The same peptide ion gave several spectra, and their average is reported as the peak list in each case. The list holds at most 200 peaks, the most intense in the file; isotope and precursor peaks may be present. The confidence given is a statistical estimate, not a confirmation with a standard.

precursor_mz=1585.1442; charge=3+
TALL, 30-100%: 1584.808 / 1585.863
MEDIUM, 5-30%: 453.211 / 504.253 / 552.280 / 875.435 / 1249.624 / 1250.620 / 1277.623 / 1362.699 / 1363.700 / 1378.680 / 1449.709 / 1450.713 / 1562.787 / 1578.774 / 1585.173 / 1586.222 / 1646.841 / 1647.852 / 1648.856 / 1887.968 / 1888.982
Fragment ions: 504.253 is y6, 875.435 is y10, 1249.624 is y14, 1362.699 is y15, 1646.841 is y19, 1887.968 is y22, 453.211 is b4, 552.280 is b5, 1378.680 is y31-H2O^2+, 1250.620 is y14 isotope, 1363.700 is y15 isotope, 1647.852 is y19 isotope, 1648.856 is y19 2nd isotope, 1888.982 is y22 isotope
Peptide: Q[-17.0265]VQNVSYGTIVN[+0.9840]VRPVQIQGGDDSN[+0.9840]VIGAIGGAVLGGFLGNTVGGGTGR, probability 0.55; or another sequence or form, probability 0.45

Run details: The sample analysed here came from Escherichia coli. Fragmentation method: HCD.